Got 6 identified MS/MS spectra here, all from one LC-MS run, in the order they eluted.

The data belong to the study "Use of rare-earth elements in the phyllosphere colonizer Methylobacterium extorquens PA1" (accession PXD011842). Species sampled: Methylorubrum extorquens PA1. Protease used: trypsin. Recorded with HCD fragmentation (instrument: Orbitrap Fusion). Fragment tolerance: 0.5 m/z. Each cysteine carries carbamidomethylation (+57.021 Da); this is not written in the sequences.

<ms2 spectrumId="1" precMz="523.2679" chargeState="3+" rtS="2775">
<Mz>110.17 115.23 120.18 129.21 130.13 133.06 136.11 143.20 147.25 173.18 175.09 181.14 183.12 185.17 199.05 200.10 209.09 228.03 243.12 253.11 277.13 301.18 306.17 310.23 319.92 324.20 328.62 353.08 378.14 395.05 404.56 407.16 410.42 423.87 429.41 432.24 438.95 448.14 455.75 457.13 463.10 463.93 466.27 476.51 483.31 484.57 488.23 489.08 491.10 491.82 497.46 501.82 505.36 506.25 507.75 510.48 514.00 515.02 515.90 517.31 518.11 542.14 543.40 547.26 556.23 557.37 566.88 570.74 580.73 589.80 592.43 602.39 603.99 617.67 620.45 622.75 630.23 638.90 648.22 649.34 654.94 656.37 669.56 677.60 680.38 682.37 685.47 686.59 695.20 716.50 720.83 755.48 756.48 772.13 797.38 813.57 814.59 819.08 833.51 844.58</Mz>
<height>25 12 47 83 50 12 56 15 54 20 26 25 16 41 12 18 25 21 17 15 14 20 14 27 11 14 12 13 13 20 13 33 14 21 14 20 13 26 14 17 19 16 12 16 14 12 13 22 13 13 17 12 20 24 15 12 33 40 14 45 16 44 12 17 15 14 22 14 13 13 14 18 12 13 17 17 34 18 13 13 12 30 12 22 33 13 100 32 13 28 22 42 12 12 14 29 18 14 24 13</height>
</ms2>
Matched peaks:
110.17 → imm H
120.18 → imm F
129.21 → y1-H2O
136.11 → imm Y
147.25 → y1
306.17 → b3-H2O
310.23 → y2
324.20 → b3
407.16 → y6 2+
457.13 → y7 2+
514.00 → y8 2+
517.31 → precursor-H2O 3+
630.23 → b11 2+
656.37 → b6
680.38 → y11 2+
685.47 → y5
686.59 → y5 isotope
755.48 → b7
756.48 → b7 isotope
813.57 → y6
814.59 → y6 isotope
Best hit: HADAFNVKFEVYK
Assignment confidence: almost certain
Error: -0.8 ppm
Cleavages seen: 8 of 12

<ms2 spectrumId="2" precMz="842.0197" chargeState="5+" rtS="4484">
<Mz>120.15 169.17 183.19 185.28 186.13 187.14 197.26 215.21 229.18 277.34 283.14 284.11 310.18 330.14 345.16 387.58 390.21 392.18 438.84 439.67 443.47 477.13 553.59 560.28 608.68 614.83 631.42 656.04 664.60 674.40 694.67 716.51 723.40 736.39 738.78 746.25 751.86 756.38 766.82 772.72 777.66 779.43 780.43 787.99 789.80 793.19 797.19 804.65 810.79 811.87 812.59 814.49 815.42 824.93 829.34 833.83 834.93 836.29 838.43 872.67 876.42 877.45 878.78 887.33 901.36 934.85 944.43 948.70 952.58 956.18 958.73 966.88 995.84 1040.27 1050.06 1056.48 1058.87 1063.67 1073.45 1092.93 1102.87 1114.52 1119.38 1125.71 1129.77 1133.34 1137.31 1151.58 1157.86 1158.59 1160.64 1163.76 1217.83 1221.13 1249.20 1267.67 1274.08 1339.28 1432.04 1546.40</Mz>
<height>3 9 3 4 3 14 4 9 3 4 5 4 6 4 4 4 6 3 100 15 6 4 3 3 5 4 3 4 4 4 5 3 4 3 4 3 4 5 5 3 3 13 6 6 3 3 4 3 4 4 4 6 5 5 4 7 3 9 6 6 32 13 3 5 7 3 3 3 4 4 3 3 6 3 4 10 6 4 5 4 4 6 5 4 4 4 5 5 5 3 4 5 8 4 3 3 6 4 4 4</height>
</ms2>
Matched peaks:
120.15 → imm F
187.14 → a2
215.21 → b2
438.84 → y7 2+
779.43 → y6
780.43 → y6 isotope
876.42 → y7
877.45 → y7 isotope
Best hit: LTLDFEDGEGQRLSLVDDGGVGPAHPWQGSPVPPEHQIR
Assignment confidence: highly likely
Error: +1.3 ppm
Cleavages seen: 3 of 38

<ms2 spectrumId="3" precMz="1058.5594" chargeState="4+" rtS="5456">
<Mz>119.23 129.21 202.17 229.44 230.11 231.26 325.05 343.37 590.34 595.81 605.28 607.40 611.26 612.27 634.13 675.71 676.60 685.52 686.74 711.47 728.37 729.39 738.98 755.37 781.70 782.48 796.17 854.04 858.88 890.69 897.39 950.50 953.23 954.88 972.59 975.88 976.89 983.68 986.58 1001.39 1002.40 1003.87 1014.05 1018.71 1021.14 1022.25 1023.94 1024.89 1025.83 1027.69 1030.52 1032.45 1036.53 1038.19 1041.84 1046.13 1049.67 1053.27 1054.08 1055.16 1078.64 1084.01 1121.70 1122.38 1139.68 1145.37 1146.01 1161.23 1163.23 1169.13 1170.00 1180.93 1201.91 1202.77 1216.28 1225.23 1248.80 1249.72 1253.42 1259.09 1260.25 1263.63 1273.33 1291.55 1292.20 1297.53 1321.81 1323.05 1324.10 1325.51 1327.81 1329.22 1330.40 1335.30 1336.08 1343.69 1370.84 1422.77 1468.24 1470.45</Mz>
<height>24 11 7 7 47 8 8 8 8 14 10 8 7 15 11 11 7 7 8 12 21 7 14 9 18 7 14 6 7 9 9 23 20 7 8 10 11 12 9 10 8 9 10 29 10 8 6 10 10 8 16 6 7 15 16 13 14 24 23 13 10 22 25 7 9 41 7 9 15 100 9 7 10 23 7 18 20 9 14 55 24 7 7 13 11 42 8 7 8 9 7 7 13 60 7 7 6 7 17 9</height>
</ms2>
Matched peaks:
202.17 → a2
230.11 → b2
343.37 → b3
605.28 → y5
611.26 → b6-H2O
612.27 → b6-NH3
728.37 → b7
729.39 → b7 isotope
890.69 → y8
953.23 → y18 2+
983.68 → b10
1122.38 → y21-H2O 2+
1145.37 → y32 3+
1201.91 → y34 3+
1248.80 → y12
1249.72 → y12 isotope
1259.09 → y36 3+
1297.53 → b13
1468.24 → y27 2+
Best hit: TQLDGNVAALNAETGETVWKVENSDIKVGSTLTIAPYVVK
Assignment confidence: almost certain
Error: +0.6 ppm
Cleavages seen: 12 of 39

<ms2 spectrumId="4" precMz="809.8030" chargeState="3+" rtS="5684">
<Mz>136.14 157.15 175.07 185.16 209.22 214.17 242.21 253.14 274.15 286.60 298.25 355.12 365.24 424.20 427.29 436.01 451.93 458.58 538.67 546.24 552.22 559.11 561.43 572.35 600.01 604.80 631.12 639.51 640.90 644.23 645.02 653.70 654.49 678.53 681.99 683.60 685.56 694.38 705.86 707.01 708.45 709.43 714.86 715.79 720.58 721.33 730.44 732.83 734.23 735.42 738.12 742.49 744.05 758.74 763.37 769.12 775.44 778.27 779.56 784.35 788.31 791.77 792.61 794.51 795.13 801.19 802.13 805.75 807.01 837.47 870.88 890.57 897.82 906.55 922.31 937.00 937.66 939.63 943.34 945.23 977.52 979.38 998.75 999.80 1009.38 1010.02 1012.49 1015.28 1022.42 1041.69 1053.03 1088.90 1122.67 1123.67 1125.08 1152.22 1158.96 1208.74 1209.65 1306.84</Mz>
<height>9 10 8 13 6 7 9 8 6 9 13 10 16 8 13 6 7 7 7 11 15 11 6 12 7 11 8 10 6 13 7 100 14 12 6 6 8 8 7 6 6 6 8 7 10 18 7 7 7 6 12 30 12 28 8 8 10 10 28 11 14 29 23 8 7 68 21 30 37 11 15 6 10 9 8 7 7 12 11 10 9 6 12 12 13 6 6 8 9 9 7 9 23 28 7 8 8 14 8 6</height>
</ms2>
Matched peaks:
157.15 → a2 or y1-H2O
175.07 → y1
185.16 → b2
298.25 → b3
572.35 → y5
604.80 → y12 2+
653.70 → y13 2+
685.56 → y6
742.49 → y7
744.05 → b15 2+
779.56 → b16 2+
998.75 → y10
1009.38 → y20 2+
1122.67 → b11
1208.74 → y12
1209.65 → y12 isotope
Best hit: LALIGEAAHVFPPIGAQGLNLGLR
Assignment confidence: almost certain
Error: +3.0 ppm
Cleavages seen: 12 of 23

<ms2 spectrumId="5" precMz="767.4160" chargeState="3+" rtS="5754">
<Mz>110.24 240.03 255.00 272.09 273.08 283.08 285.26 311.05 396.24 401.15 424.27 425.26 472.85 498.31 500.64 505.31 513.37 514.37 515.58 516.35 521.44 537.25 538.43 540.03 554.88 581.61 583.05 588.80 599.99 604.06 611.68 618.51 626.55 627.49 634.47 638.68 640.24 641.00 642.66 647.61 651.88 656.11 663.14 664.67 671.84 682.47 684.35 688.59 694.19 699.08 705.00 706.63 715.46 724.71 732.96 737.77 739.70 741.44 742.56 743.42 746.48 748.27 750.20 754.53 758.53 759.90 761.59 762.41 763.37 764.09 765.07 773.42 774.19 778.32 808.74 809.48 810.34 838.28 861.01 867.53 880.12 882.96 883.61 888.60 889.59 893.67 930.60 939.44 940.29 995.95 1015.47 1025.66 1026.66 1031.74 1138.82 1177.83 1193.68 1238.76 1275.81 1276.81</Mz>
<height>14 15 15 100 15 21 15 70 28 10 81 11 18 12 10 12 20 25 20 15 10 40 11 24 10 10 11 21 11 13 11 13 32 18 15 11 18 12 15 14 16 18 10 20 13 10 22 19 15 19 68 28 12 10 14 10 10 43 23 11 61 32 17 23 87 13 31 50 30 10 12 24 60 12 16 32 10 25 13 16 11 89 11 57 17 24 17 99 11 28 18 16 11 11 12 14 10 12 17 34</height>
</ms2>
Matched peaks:
110.24 → imm H
240.03 → b3
272.09 → y2
311.05 → b4
401.15 → y3
424.27 → b5
425.26 → b5 isotope
514.37 → y4
537.25 → b6
538.43 → b6 isotope
588.80 → b12 2+ or y15 3+
626.55 → y16 3+
638.68 → b13 2+
684.35 → b7
705.00 → y12 2+
741.44 → y6
742.56 → y6 isotope
761.59 → precursor-H2O 3+
773.42 → y13 2+
882.96 → y15 2+
888.60 → y7
889.59 → y7 isotope
939.44 → y16 2+
995.95 → y17 2+
1025.66 → y8
1026.66 → y8 isotope
1238.76 → y10
1275.81 → b13
Best hit: (-17.03)-QGAALLFAHGLNVHFNLIEPR
Assignment confidence: almost certain
Error: +1.6 ppm
Cleavages seen: 14 of 20

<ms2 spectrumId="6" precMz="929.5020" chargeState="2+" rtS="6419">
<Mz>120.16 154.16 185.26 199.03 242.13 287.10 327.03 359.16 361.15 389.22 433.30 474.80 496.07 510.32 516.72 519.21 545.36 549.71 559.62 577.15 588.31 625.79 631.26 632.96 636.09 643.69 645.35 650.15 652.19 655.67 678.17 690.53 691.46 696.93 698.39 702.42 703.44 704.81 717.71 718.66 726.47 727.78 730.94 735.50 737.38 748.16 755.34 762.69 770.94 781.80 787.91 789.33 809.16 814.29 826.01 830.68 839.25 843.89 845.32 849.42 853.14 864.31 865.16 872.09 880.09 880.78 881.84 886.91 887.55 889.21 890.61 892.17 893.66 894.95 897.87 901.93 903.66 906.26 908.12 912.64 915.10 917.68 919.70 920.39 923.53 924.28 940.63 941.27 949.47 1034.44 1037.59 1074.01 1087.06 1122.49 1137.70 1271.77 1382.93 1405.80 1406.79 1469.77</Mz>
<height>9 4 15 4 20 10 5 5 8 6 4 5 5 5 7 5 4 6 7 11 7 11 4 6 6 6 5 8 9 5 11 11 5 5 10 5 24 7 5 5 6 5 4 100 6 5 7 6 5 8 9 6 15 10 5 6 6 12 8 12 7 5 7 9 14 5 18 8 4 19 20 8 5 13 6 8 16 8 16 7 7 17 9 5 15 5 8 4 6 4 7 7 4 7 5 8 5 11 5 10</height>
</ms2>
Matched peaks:
120.16 → imm F
185.26 → b2
242.13 → b3
359.16 → y3
361.15 → a4
389.22 → b4
577.15 → y5
690.53 → y6
691.46 → y6 isotope
735.50 → y13 2+
789.33 → y7
809.16 → y14 2+
890.61 → y8
1037.59 → y9
1271.77 → y11
1469.77 → y13
Best hit: ALGFPTSM(+15.99)FTVLFALAR
Assignment confidence: almost certain
Error: +1.9 ppm
Cleavages seen: 10 of 16